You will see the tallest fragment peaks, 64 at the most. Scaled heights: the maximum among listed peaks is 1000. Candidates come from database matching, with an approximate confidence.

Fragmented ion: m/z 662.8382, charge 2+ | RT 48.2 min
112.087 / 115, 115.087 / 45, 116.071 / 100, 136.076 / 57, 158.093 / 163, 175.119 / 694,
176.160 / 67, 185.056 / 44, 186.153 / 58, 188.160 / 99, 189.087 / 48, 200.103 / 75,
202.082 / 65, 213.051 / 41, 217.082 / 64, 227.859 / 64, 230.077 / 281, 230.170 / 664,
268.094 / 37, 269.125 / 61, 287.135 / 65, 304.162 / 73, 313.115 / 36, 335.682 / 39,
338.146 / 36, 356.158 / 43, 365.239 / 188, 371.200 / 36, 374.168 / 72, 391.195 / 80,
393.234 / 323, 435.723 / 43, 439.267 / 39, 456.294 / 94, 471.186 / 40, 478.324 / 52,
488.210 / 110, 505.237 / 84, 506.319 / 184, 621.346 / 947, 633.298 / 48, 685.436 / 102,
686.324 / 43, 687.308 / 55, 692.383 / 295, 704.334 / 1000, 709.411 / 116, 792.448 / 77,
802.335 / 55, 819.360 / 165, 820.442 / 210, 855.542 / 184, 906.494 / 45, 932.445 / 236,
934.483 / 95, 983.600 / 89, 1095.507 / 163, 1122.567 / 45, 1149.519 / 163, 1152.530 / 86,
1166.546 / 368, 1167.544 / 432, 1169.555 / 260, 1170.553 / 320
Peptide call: [TMT6plex]-YLDAQNSER, probability 99%
Mods: a TMT 6/10/11-plex tag on the N-terminus | Calculated mass: 1323.6622 Da | Error: -0.3 ppm | Intensity explained: 64% | Bond coverage: 8 of 8 | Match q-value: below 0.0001 | Protein's organism: Drosophila melanogaster
Fragment annotation:
mz,ion
112.087,imm R-NH3
136.076,imm Y
158.093,y1-NH3
175.119,y1
189.087,int SE-CO
200.103,int AQ
202.082,int NS
217.082,int SE
230.170,cleaved tag
287.135,y2-NH3
304.162,y2
365.239,a1
374.168,y3-NH3
391.195,y3
393.234,b1
478.324,a2
488.210,y4-NH3
505.237,y4
506.319,b2
621.346,b3
633.298,y5
686.324,y6-H2O
687.308,y6-NH3
692.383,b4
704.334,y6
792.448,a5
802.335,y7-NH3
819.360,y7
820.442,b5
906.494,a6
932.445,y8
934.483,b6

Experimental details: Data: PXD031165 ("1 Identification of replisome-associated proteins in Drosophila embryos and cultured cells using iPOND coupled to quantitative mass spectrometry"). The sample originates from Drosophila melanogaster. Sample details: extract: iPOND streptavidin pull-down of EdU-labelled nascent chromatin; multiplexed conditions: EdU pulse and thymidine chase replicates. Proteolysis was carried out with trypsin. Peptides were fragmented with HCD.